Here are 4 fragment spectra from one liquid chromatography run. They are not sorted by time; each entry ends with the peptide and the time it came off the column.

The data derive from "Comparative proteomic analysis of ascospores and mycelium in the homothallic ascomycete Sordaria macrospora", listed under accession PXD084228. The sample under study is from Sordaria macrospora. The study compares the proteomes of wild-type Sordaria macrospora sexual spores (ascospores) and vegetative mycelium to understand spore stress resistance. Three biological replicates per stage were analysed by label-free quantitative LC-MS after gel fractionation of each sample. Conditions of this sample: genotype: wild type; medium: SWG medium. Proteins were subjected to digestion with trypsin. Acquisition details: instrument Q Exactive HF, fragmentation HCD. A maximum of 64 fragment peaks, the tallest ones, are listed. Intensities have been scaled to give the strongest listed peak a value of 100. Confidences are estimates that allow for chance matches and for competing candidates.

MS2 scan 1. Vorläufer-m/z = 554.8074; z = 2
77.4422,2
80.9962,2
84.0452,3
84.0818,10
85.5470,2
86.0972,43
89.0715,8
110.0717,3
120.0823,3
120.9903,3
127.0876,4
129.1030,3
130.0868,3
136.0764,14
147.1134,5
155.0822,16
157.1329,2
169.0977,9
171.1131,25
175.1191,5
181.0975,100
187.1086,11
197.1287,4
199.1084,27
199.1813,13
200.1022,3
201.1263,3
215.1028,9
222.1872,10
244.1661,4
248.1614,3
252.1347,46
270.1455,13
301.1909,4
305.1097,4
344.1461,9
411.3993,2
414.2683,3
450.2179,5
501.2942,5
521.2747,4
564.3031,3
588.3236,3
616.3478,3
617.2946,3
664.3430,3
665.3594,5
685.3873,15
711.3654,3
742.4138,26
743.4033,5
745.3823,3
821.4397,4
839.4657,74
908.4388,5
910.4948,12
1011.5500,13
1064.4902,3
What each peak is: b2-H2O (181.0975), y9 (839.4657), b3-H2O (252.1347), imm(L/I) (86.0972), b2 (199.1084), y8 (742.4138), a2 (171.1131), int(PG) (155.0822), y7 (685.3873), b3 (270.1455), y11 (1011.5500), y10 (910.4948), imm(K-NH3) (84.0818), int(AP) (169.0977), y1 (147.1134), b6 (521.2747), y9-H2O (821.4397), y3 (301.1909), int(PG-CO) (127.0876), y2 (244.1661), y1-H2O (129.1030), y1-NH3 (130.0868), y4 (414.2683)
Candidate: PTAPGPSSLGPK
Chance of being right: 99%
Retention time: 19.0 min

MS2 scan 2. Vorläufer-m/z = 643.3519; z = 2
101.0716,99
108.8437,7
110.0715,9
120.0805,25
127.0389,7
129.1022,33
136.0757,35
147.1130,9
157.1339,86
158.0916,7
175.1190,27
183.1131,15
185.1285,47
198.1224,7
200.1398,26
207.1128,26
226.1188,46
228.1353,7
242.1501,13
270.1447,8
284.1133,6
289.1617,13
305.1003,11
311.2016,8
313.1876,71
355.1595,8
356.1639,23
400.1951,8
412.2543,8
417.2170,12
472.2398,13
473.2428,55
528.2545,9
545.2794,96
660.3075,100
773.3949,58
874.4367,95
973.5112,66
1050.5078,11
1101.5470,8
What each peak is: y6 (660.3075), imm(Q) (101.0716), y5 (545.2794), y8 (874.4367), a2 (157.1339), b3 (313.1876), y9 (973.5112), y7 (773.3949), b2 (185.1285), y1 (175.1190), int(QV-CO) (200.1398), int(LQ) (242.1501), y3 (289.1617), y4 (417.2170), y5-NH3 (528.2545), b4 (412.2543), y4-NH3 (400.1951), y1-NH3 (158.0916), int(QV) (228.1353)
Candidate: ALQVTLN[Deamidated]QQGGR
Chance of being right: 99%
Retention time: 26.2 min

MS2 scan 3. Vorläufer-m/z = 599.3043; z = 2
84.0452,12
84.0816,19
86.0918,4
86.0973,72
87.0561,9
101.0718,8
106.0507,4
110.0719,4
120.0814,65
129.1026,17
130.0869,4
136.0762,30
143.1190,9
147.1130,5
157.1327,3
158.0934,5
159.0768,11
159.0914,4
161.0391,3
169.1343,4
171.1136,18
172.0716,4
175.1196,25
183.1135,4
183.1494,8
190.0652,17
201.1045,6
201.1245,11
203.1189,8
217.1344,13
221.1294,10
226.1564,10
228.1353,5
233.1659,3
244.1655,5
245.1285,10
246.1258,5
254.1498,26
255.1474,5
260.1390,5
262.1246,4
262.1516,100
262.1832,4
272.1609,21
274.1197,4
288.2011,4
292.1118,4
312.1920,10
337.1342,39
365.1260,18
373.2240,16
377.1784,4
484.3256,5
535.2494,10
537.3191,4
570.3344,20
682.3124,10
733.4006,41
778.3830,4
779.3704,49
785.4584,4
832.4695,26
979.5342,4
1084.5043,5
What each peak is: y2 (262.1516), imm(L/I) (86.0973), imm(F) (120.0814), y7 (779.3704), b3-H2O (254.1498), y1 (175.1196), b3 (272.1609), b2 (171.1136), int(GT) (159.0768), y5 (535.2494), y2-NH3 (245.1285), y6 (682.3124), a2 (143.1190), a3 (244.1655), y1-NH3 (158.0934), y10 (1084.5043), y3 (377.1784)
Candidate: IGTFPFSAN[Deamidated]SR
Chance of being right: 99%
Retention time: 45.8 min

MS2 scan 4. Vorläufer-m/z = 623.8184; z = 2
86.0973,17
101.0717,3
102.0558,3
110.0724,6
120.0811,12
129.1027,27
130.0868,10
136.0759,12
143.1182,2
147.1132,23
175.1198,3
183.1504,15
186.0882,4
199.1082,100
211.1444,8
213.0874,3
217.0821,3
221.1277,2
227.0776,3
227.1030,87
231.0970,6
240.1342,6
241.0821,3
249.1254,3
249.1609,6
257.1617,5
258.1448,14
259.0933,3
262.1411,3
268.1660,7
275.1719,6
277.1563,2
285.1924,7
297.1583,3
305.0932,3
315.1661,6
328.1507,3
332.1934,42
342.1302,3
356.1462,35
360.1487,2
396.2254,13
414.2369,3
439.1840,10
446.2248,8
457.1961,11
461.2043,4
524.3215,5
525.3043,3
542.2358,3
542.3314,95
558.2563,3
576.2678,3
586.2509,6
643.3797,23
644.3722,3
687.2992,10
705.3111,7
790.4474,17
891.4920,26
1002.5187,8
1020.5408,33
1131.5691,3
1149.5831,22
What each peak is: a2 (199.1082), y5 (542.3314), b2 (227.1030), y3 (332.1934), b3 (356.1462), y9 (1020.5408), y1-H2O (129.1027), y8 (891.4920), y1 (147.1132), y6 (643.3797), y10 (1149.5831), y7 (790.4474), imm(L/I) (86.0973), int(PI-CO) (183.1504), y2-NH3 (258.1448), int(PIGQ) (396.2254), imm(F) (120.0811), b4 (457.1961), b4-H2O (439.1840), b6-H2O (687.2992), y1-NH3 (130.0868), int(PI) (211.1444), int(PIG) (268.1660), b6 (705.3111), y3-NH3 (315.1661), y2 (275.1719), b5-H2O (586.2509), int(ET) (231.0970), y2-H2O (257.1617), int(GQ) (186.0882), int(EE) (259.0933), imm(E) (102.0558), a3 (328.1507), y10-H2O (1131.5691), int(ET-H2O) (213.0874), int(TF) (249.1254), imm(Q) (101.0717), int(EE-H2O) (241.0821), y5-NH3 (525.3043), int(TF-CO) (221.1277)
Candidate: PEETFTPIGQK
Chance of being right: 99%
Retention time: 24.7 min